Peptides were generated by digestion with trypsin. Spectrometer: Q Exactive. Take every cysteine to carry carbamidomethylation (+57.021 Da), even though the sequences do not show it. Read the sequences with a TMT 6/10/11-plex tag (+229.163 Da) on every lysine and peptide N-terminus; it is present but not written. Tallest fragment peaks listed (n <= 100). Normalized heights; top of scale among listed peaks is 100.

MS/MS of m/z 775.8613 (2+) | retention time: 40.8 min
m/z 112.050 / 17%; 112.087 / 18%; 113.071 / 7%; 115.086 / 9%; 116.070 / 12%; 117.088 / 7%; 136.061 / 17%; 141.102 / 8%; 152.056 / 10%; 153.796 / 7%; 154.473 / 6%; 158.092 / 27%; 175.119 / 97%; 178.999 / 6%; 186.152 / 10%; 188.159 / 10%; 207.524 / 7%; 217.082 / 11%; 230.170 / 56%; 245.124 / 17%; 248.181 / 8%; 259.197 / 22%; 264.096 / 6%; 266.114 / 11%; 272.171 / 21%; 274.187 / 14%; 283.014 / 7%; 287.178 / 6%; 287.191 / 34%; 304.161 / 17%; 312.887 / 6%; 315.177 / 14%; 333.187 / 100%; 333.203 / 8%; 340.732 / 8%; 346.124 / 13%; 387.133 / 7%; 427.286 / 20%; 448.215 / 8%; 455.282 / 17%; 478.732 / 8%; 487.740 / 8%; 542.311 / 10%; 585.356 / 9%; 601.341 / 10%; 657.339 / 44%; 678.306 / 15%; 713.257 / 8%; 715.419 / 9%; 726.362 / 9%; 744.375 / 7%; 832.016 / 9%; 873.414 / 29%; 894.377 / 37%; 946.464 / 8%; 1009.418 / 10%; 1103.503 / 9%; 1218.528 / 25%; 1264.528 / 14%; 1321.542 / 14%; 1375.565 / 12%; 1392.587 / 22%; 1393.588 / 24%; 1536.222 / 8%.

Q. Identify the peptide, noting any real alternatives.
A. GPASDSETEDASR (confidence 0.99)

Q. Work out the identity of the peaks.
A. Imm-R-NH3 112.087, y1-NH3 158.092, y1 175.119, internal SE 217.082, tag ion 230.170, y2-NH3 245.124, a1 259.197, b1 287.191, y3-H2O 315.177, y3 333.187, internal TED 346.124, a3 427.286, y4 448.215, b3 455.282, b4 542.311, b5 657.339, y6 678.306, b6-H2O 726.362, b6 744.375, b7 873.414, y8 894.377, b9 1103.503, b10 1218.528, y12 1264.528